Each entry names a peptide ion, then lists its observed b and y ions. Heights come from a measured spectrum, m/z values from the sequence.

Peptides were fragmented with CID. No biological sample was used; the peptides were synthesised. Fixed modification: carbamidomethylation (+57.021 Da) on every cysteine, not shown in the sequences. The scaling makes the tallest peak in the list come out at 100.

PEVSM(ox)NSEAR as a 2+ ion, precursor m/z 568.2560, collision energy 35
175.119/3 (y1)
227.103/56 (b2)
246.156/30 (y2)
326.171/30 (b3)
362.158/1 (y6 2+)
375.199/6 (y3)
405.674/2 (y7 2+)
413.203/4 (b4)
455.208/6 (y8 2+)
462.231/9 (y4)
519.730/2 (y9 2+)
560.238/7 (b5)
576.274/17 (y5)
674.281/3 (b6)
723.309/16 (y6)
761.313/1 (b7)
810.341/97 (y7)
890.356/18 (b8)
909.409/100 (y8)
961.393/4 (b9)
1038.452/13 (y9)

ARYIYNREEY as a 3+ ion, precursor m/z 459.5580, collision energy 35
182.081/18 (y1)
228.146/1 (b2)
252.650/1 (b4 2+)
298.637/1 (y4 2+)
311.124/2 (y2)
334.182/9 (b5 2+)
355.659/3 (y5 2+)
391.203/4 (b6 2+)
391.209/4 (b3)
437.190/6 (y6 2+)
440.166/2 (y3)
469.254/9 (b7 2+)
493.733/1 (y7 2+)
504.293/10 (b4)
533.775/12 (b8 2+)
575.264/1 (y8 2+)
596.267/4 (y4)
598.296/100 (b9 2+)
653.315/1 (y9 2+)
667.356/3 (b5)
710.310/11 (y5)
781.399/1 (b6)
873.374/1 (y6)

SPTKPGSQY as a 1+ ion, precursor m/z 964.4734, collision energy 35
286.140/1 (b3)
310.140/1 (y2)
397.172/1 (y3)
414.235/7 (b4)
454.193/1 (y4)
511.287/2 (b5)
551.246/100 (y5)
568.309/2 (b6)
655.341/6 (b7)
679.341/35 (y6)
780.389/17 (y7)
783.400/17 (b8)
877.441/2 (y8)

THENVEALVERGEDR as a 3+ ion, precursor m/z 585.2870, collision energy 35
175.119/2 (y1)
239.114/14 (b2)
290.146/7 (y2)
291.138/1 (b5 2+)
316.659/1 (y5 2+)
368.156/5 (b3)
381.180/1 (y6 2+)
391.177/1 (b7 2+)
430.715/1 (y7 2+)
447.719/1 (b8 2+)
476.210/1 (y4)
482.199/1 (b4)
497.254/1 (b9 2+)
522.775/6 (y9 2+)
581.268/1 (b5)
587.297/1 (y10 2+)
632.311/1 (y5)
636.831/5 (y11 2+)
639.826/1 (b11 2+)
668.336/1 (b12 2+)
693.852/14 (y12 2+)
710.310/2 (b6)
732.857/11 (b13 2+)
758.374/100 (y13 2+)
761.354/1 (y6)
781.348/2 (b7)
790.371/8 (b14 2+)
826.903/1 (y14 2+)
860.422/1 (y7)
894.432/1 (b8)
973.506/1 (y8)
993.500/1 (b9)
1044.543/1 (y9)
1122.543/1 (b10)